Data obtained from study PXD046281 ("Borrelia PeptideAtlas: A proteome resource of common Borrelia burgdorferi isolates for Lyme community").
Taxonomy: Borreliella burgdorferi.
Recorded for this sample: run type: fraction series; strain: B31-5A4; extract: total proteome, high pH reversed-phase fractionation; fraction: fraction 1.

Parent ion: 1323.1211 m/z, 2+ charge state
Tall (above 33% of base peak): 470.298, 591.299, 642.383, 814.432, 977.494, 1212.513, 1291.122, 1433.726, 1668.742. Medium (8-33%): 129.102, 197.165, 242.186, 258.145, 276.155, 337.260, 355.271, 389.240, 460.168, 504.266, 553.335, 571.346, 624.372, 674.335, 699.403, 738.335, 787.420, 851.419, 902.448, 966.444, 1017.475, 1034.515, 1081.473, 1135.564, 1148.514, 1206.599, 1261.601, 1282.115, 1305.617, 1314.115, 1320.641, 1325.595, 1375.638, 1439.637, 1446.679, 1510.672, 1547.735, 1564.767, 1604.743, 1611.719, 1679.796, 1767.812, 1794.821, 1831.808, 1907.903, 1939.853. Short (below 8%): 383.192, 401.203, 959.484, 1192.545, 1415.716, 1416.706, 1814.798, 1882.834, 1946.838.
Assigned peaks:
129.102 → y1-H2O+
242.186 → b2+
258.145 → y2-H2O+
276.155 → y2+
337.260 → b3-H2O+
355.271 → b3+
389.240 → y3+
401.203 → internal-IDTA
470.298 → b4+
504.266 → y4+
553.335 → b5-H2O+
571.346 → b5+
591.299 → y5+
624.372 → b6-H2O+
642.383 → b6+
674.335 → y6-CH4SO+
699.403 → b7+
738.335 → y6+
787.420 → y7-CH4SO+
814.432 → b8+
851.419 → y7+
902.448 → y8-CH4SO+
959.484 → b9-H2O+
966.444 → y8+
977.494 → b9+
1017.475 → y9-CH4SO+
1034.515 → b10+
1081.473 → y9+
1135.564 → b11+
1148.514 → y10-CH4SO+
1206.599 → b12+
1212.513 → y10+
1261.601 → y11-CH4SO+
1291.122 → precursor-CH4SO++
1314.115 → precursor-H2O++
1320.641 → b13+
1325.595 → y11+
1375.638 → y12-CH4SO+
1415.716 → b14-H2O+
1416.706 → b14-NH3+
1433.726 → b14+
1439.637 → y12+
1446.679 → y13-CH4SO+
1510.672 → y13+
1547.735 → b15-NH3+
1564.767 → b15+
1604.743 → y15-CH4SO+
1611.719 → y14+
1668.742 → y15+
1679.796 → b16+
1767.812 → y16-CH4SO+
1794.821 → b17+
1831.808 → y16+
1882.834 → y17-CH4SO+
1907.903 → b18+
1939.853 → y18-CH4SO+
1946.838 → y17+
Best hit: KLIDTAGDYGTANIMDDIM(+15.99)SDLEK
Confidence: confident, 99%
Mods: oxidation on M19
Monoisotopic mass: 2644.2248 Da
Explained intensity: 94%